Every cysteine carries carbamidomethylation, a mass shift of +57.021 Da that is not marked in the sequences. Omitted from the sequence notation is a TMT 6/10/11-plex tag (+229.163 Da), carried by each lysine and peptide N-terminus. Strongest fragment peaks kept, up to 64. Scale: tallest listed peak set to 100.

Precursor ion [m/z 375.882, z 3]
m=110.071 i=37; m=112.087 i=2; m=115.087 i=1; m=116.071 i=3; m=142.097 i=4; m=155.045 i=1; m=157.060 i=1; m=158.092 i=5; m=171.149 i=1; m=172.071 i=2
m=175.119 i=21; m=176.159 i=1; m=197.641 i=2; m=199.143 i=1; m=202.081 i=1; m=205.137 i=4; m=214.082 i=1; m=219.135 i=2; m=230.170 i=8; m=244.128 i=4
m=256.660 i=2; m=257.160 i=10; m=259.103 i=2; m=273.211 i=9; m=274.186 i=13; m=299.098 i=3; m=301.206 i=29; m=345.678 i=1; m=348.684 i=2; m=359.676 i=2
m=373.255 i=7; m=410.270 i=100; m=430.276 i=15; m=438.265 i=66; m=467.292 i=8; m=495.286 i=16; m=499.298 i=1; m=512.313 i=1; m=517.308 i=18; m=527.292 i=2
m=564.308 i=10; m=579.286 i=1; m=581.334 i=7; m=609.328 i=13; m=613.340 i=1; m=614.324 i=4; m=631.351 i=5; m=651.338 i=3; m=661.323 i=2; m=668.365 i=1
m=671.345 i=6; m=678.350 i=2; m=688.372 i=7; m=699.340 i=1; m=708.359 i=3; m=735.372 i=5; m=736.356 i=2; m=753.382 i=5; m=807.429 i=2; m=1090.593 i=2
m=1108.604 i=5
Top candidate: AHGNSGVVR
Confidence in the match: very strong, 99%
Competing matches: none
Elemental formula: C44[13C]4H81N16[15N]O14; Theoretical neutral mass: 1124.6253 Da; Share of listed intensity explained: 88%; Backbone bonds with an ion: 8 of 8; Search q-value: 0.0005; Taxon: Nematostella vectensis; Observed mass: 1124.624 Da; Stretches of unproven order: none
What each peak is:
m=110.071 i=37 <imm. H>; m=112.087 i=2 <imm. R-17>; m=115.087 i=1 <n/a>; m=116.071 i=3 <n/a>; m=142.097 i=4 <n/a>; m=155.045 i=1 <n/a>; m=157.060 i=1 <n/a>; m=158.092 i=5 <y1-17>; m=171.149 i=1 <internal VV-28>; m=172.071 i=2 <internal GN>
m=175.119 i=21 <y1>; m=176.159 i=1 <n/a>; m=197.641 i=2 <n/a>; m=199.143 i=1 <internal VV>; m=202.081 i=1 <internal NS>; m=205.137 i=4 <n/a>; m=214.082 i=1 <n/a>; m=219.135 i=2 <n/a>; m=230.170 i=8 <whole tag>; m=244.128 i=4 <internal SGV>
m=256.660 i=2 <n/a>; m=257.160 i=10 <y2-17>; m=259.103 i=2 <internal GNS>; m=273.211 i=9 <a1>; m=274.186 i=13 <y2>; m=299.098 i=3 <n/a>; m=301.206 i=29 <b1>; m=345.678 i=1 <n/a>; m=348.684 i=2 <b5(2+)>; m=359.676 i=2 <n/a>
m=373.255 i=7 <y3>; m=410.270 i=100 <a2>; m=430.276 i=15 <y4>; m=438.265 i=66 <b2>; m=467.292 i=8 <a3>; m=495.286 i=16 <b3>; m=499.298 i=1 <y5-18>; m=512.313 i=1 <n/a>; m=517.308 i=18 <y5>; m=527.292 i=2 <n/a>
m=564.308 i=10 <n/a>; m=579.286 i=1 <n/a>; m=581.334 i=7 <a4>; m=609.328 i=13 <b4>; m=613.340 i=1 <y6-18>; m=614.324 i=4 <y6-17>; m=631.351 i=5 <y6>; m=651.338 i=3 <n/a>; m=661.323 i=2 <n/a>; m=668.365 i=1 <n/a>
m=671.345 i=6 <y7-17>; m=678.350 i=2 <b5-18>; m=688.372 i=7 <y7>; m=699.340 i=1 <n/a>; m=708.359 i=3 <n/a>; m=735.372 i=5 <b6-18>; m=736.356 i=2 <b6-17>; m=753.382 i=5 <b6>; m=807.429 i=2 <n/a>; m=1090.593 i=2 <n/a>
m=1108.604 i=5 <n/a>

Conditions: The sample under study is from Nematostella vectensis. Conditions of this sample: material: decellularized mesoglea (extracellular matrix). The proteins underwent trypsin digestion. Instrument: Q Exactive.